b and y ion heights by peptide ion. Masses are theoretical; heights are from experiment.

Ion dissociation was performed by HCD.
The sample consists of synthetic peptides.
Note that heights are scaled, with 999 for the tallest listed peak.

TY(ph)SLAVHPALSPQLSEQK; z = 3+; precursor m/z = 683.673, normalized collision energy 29
#1 147.113; 230 (y1)
#2 275.171; 150 (y2)
#3 345.085; 869 (b2)
#4 404.214; 60 (y3)
#5 415.224; 200 (y7²⁺)
#6 426.686; 509 (b7²⁺)
#7 432.117; 230 (b3)
#8 475.213; 70 (b8²⁺)
#9 491.246; 80 (y4)
#10 510.731; 320 (b9²⁺)
#11 567.273; 170 (b10²⁺)
#12 599.327; 889 (y11²⁺)
#13 604.330; 60 (y5)
#14 610.789; 80 (b11²⁺)
#15 616.238; 240 (b5)
#16 667.857; 210 (y12²⁺)
#17 715.306; 160 (b6)
#18 723.345; 160 (b13²⁺)
#19 752.910; 320 (y14²⁺)
#20 779.887; 50 (b14²⁺)
#21 809.452; 50 (y15²⁺)
#22 829.441; 739 (y7)
#23 852.365; 410 (b7)
#24 852.968; 999 (y16²⁺)
#25 916.473; 450 (y8)
#26 951.953; 60 (b17²⁺)
#27 974.482; 340 (y17²⁺)
#28 1029.557; 330 (y9)
#29 1100.595; 190 (y10)
#30 1197.647; 929 (y11)
#31 1220.571; 60 (b11)

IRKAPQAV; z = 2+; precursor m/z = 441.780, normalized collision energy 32
#1 118.086; 479 (y1)
#2 189.123; 708 (y2)
#3 235.166; 62 (b4²⁺)
#4 270.192; 312 (b2)
#5 283.692; 375 (b5²⁺)
#6 317.182; 42 (y3)
#7 347.722; 770 (b6²⁺)
#8 383.240; 895 (b7²⁺)
#9 385.238; 42 (y7²⁺)
#10 398.287; 250 (b3)
#11 414.235; 291 (y4)
#12 469.325; 999 (b4)
#13 485.272; 42 (y5)
#14 566.377; 125 (b5)
#15 613.367; 62 (y6)
#16 694.436; 958 (b6)
#17 765.473; 270 (b7)
#18 769.468; 42 (y7)

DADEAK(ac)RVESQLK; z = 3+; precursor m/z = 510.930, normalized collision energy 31
#1 147.113; 70 (y1)
#2 187.071; 170 (b2)
#3 260.197; 50 (y2)
#4 302.098; 40 (b3)
#5 430.253; 60 (y7²⁺)
#6 475.287; 50 (y4)
#7 515.306; 100 (y8²⁺)
#8 550.825; 260 (y9²⁺)
#9 604.330; 30 (y5)
#10 615.346; 350 (y10²⁺)
#11 672.859; 999 (y11²⁺)
#12 703.398; 30 (y6)
#13 708.378; 50 (y12²⁺)

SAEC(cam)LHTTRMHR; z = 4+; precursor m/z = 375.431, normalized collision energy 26
#1 159.076; 210 (b2)
#2 175.119; 322 (y1)
#3 313.496; 193 (y7³⁺)
#4 350.687; 81 (y5²⁺)
#5 351.191; 81 (y8³⁺)
#6 401.211; 677 (y6²⁺)
#7 404.534; 322 (y9³⁺)
#8 443.218; 48 (y3)
#9 447.549; 226 (y10³⁺)
#10 469.741; 999 (y7²⁺)
#11 471.228; 338 (y11³⁺)
#12 526.283; 790 (y8²⁺)
#13 606.298; 999 (y9²⁺)
#14 670.819; 177 (y10²⁺)

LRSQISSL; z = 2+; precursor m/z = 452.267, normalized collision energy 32
#1 132.102; 659 (y1)
#2 219.134; 739 (y2)
#3 243.145; 60 (b4²⁺)
#4 270.192; 70 (b2)
#5 306.166; 60 (y3)
#6 343.203; 90 (b6²⁺)
#7 357.224; 80 (b3)
#8 485.283; 999 (b4)
#9 598.367; 639 (b5)
#10 685.399; 629 (b6)
#11 772.431; 390 (b7)
#12 790.442; 30 (y7)

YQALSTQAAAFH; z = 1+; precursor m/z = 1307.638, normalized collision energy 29
#1 156.077; 579 (y1)
#2 292.129; 380 (b2)
#3 303.145; 490 (y2)
#4 363.166; 819 (b3)
#5 374.182; 549 (y3)
#6 445.219; 899 (y4)
#7 476.250; 410 (b4)
#8 516.257; 999 (y5)
#9 563.282; 190 (b5)
#10 644.315; 430 (y6)
#11 664.330; 160 (b6)
#12 745.363; 529 (y7)
#13 792.389; 240 (b7)
#14 832.395; 679 (y8)
#15 863.426; 500 (b8)
#16 934.463; 629 (b9)
#17 945.479; 310 (y9)
#18 1005.500; 689 (b10)
#19 1016.516; 589 (y10)
#20 1152.568; 420 (b11)